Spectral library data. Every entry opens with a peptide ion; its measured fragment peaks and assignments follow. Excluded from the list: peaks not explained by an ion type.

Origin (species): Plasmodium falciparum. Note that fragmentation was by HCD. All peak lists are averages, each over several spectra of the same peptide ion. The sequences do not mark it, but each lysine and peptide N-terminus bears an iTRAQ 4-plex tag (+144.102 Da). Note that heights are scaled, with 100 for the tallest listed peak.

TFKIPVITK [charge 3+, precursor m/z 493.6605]
145.109	15	whole tag
218.162	2	a1
246.157	2	b1
274.188	4	y1-NH3
291.215	100	y1
333.215	23	b3 2+
374.253	2	y2-H2O
386.290	2	int KI
389.757	7	b4 2+
392.263	32	y2
420.274	2	int FK
487.818	6	b6 2+
505.347	26	y3
533.356	2	int FKI
543.880	2	y7 2+
604.416	8	y4
617.411	7	y8 2+
637.431	2	a3
665.423	7	b3
701.468	25	y5
778.508	4	b4
Match probability: 0.99

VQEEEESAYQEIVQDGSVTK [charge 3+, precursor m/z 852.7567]
136.075	100	immonium Y
145.107	19	whole tag
207.112	6	int AY-CO
215.138	8	int EI-CO
228.133	10	int VQ
230.113	6	int QE-CO
235.107	4	int AY
240.097	9	int QE-H2O
241.081	17	int EE-H2O
243.133	6	int EI
244.092	7	int QD
244.176	6	b1
258.108	31	int QE
259.091	8	int EE
291.214	75	y1
292.128	29	int YQ
343.160	4	int VQD
371.192	4	int QEI
372.235	15	b2
374.251	4	y2-H2O
392.261	81	y2
421.171	11	int YQE
430.732	5	y7-H2O 2+
491.330	19	y3
501.277	23	b3
578.362	12	y4
617.373	5	y5-H2O
630.320	37	b4
635.383	55	y5
732.401	4	y6-H2O
750.410	32	y6
759.362	35	b5
860.454	5	y7-H2O
861.443	19	y7-NH3
878.469	18	y7
888.403	35	b6
957.425	33	b7-H2O
975.437	23	b7
977.537	21	y8
1046.473	21	b8
1090.621	4	y9
1209.534	7	b9
Match probability: 0.99

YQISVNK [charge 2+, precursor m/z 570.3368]
136.076	16	immonium Y
145.109	97	whole tag
280.178	10	a1
291.214	74	y1
308.172	28	b1
388.231	13	y2-NH3
405.257	61	y2
408.236	5	a2
436.231	49	b2
504.327	28	y3
521.319	8	a3
549.316	34	b3
561.331	6	p-H2O 2+
561.824	18	p-NH3 2+
573.349	4	y4-H2O
574.333	5	y4-NH3
591.358	100	y4
618.341	16	b4-H2O
636.347	10	b4
686.433	3	y5-H2O
687.420	3	y5-NH3
704.442	50	y5
717.406	8	b5-H2O
814.490	7	y6-H2O
815.475	21	y6-NH3
832.501	34	y6
849.459	4	b6
Match probability: 0.99